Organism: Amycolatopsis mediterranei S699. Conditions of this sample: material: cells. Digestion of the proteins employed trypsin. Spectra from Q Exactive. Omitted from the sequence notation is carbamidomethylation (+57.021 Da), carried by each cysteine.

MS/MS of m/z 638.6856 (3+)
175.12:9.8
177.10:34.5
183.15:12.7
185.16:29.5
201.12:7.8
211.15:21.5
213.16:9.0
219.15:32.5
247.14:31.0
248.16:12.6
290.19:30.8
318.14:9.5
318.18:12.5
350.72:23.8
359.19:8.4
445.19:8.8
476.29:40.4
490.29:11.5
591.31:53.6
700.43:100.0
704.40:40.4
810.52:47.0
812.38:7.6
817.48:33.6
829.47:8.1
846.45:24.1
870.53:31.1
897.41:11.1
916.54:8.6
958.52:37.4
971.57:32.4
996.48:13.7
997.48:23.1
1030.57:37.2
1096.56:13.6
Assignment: LSDELGAGSLTGLPIIETK - strong
PTMs: none; Elemental formula: C84H144N20O30; Theoretical neutral mass: 1913.0357 Da; Precursor mass error: -0.4 ppm; Intensity explained: 28%; Bonds covered: 7 of 18; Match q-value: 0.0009; From protein: ATP synthase subunit alpha (atpA, A0A9R0P570); Position in protein: 315-333
Explained peaks:
y6+	700.43
y9+	971.57
y8+	870.53
y6++	350.72
y2+	248.16
y4+	490.29
b4+	445.19
y3-H2O+	359.19
b2+	201.12
b9-H2O+	812.38